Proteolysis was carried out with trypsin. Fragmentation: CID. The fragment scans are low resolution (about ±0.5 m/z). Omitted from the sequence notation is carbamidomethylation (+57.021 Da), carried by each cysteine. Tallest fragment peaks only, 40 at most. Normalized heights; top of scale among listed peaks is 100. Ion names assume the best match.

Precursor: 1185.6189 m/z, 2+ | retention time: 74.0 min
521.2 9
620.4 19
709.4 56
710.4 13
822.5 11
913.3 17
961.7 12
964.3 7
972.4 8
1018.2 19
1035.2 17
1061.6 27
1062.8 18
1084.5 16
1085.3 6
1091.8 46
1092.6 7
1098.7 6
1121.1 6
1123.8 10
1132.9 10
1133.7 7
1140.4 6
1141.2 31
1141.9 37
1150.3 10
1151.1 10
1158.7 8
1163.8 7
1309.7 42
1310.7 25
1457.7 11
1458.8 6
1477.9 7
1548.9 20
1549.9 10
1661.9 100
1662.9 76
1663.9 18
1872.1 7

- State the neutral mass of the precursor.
  The m/z less the proton mass (1.00728), all multiplied by 2, is 2369.223 Da.

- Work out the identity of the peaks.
  y6 = 709.4, y6 M+1 = 710.4, y7 = 822.5, b7 = 913.3, b18^2 = 1018.2, y10 = 1061.6, y10 M+1 = 1062.8, b19^2 = 1091.8, b9 = 1123.8, b20^2 = 1141.2, y11-H2O = 1158.7, b11 = 1309.7, b11 M+1 = 1310.7, y14 = 1457.7, y14 M+1 = 1458.8, b13 = 1477.9, b14 = 1548.9, b14 M+1 = 1549.9, b15 = 1661.9, b15 M+1 = 1662.9, b17 = 1872.1

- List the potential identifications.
  IVWHFDDPLADPAAIPLYFVA, probability 90%